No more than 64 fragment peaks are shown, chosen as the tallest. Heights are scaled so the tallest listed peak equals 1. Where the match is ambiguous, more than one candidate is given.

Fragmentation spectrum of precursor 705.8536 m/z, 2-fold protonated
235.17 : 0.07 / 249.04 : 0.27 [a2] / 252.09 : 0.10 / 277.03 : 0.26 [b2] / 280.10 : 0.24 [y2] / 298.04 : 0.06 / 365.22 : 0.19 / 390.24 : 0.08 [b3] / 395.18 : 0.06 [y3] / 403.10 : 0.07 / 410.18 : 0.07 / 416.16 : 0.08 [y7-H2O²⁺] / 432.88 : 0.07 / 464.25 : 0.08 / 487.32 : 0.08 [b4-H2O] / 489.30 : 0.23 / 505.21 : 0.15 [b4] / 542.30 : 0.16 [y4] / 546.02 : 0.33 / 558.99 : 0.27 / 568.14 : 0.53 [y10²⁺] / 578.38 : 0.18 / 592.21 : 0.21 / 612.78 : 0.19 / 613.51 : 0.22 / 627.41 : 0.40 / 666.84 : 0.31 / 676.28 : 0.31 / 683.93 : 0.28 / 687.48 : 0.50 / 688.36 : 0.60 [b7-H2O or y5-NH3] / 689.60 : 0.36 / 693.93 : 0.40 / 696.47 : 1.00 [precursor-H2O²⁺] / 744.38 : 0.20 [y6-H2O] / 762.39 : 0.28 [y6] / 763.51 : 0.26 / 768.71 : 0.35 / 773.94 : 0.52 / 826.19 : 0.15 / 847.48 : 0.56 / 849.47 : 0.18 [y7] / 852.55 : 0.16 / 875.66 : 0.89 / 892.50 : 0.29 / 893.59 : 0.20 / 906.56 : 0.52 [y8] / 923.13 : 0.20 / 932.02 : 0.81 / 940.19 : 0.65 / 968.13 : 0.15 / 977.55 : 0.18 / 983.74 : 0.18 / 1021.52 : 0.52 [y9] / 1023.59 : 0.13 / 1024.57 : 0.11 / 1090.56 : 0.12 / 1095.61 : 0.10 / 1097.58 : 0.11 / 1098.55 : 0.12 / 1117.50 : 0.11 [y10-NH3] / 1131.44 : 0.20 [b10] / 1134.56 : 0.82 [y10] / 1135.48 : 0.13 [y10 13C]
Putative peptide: YILDGSGYFDVR[+6.0201]
Conf.: 0.99
Mods: a heavy SILAC label on R12
Chemical formula: C59[13C]6H93N15O20
Intensity explained: 37%
Cleavages seen: 8 of 11
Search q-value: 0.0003
Taxon: Homo sapiens
Observed mass: 1409.693 Da
Stretches of unproven order: Y1-I2, G7-Y8, V11-R12

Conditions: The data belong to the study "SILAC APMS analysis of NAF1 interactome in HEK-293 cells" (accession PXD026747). Sample source (organism): Homo sapiens. Recorded for this sample: strain: Flp-In T-REx 293; material: cells; time: 3 h induction. Proteolysis: trypsin. MS instrument: LTQ Orbitrap Elite. Low-resolution MS/MS; allow 0.5 m/z on fragment masses.